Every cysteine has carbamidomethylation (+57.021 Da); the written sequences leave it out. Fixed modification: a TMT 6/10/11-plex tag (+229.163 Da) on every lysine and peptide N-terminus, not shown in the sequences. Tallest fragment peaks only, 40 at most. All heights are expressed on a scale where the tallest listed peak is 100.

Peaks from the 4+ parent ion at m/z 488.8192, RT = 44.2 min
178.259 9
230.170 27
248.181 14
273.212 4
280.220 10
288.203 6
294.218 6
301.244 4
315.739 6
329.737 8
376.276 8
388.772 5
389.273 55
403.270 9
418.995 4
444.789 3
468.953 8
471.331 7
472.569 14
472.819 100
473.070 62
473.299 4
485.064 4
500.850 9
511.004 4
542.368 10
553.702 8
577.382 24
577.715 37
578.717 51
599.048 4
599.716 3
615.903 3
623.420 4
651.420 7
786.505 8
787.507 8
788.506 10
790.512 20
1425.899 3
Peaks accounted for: y1 +K 376.28 | y5^2 500.85 | b1^2 +K 294.22 | b2^2 +A 329.74 | b3^2 +F 403.27 | b3-NH3 788.51 | precursor-CH4SO^4 472.82 | precursor^3 651.42 | tag ion 230.17 | precursor-CH4SO^4 13C 473.07
Rank 1: KAFM(ox)GPLKK, good
Molecular formula: C80[13C]16H162N16[15N]4O19S
Precursor mass error: +0.7 ppm
Explained intensity: 42%
Cleavages seen: 5 of 8
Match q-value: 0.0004
From protein: Large ribosomal subunit protein uL3 (Rpl3, A0A8C2MUL9)
Protein positions: 387-395
Taxon: Cricetulus griseus
Precursor neutral mass: 1951.248 Da

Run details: Species: Cricetulus griseus. Conditions of this sample: tmt channels: CHO-K1-IgG cells, CHL-YN-IgG cells, lung tissue (triplicates); fraction: 23. Cleavage enzyme: trypsin. Note that the data were acquired on Orbitrap Fusion Lumos with HCD fragmentation.